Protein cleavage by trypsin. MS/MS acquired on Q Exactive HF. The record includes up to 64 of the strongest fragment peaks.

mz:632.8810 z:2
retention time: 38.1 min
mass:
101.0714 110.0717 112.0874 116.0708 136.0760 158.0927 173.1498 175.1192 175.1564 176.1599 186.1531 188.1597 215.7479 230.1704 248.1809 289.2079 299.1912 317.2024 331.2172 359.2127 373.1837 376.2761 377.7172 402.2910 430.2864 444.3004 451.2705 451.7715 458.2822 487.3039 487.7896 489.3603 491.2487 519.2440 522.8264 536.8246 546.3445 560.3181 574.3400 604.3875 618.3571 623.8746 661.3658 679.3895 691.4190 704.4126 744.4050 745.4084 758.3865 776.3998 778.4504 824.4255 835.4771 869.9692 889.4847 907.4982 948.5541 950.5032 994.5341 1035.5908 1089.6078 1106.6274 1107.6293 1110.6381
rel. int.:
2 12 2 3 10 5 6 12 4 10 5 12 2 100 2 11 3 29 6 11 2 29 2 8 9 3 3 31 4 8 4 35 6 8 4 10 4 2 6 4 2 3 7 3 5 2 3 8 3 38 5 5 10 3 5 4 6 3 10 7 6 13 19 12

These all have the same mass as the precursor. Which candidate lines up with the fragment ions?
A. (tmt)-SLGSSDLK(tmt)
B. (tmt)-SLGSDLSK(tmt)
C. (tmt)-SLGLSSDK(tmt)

A
b and y ions matched in the spectrum: 14 for A, 10 for B and 8 for C.

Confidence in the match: 99%
Fragment matches: y1 = 376.2761; y2 = 489.3603; y3 = 604.3875; y4 = 691.4190; y5 = 778.4504; y6 = 835.4771; y7 = 948.5541; b1 = 317.2024; b2 = 430.2864; b3 = 487.3039; b4 = 574.3400; b5 = 661.3658; b6 = 776.3998; b7 = 889.4847; b6-H2O = 758.3865; a1 = 289.2079; a2 = 402.2910; a4 = 546.3445; parent-H2O²⁺ = 623.8746; whole tag = 230.1704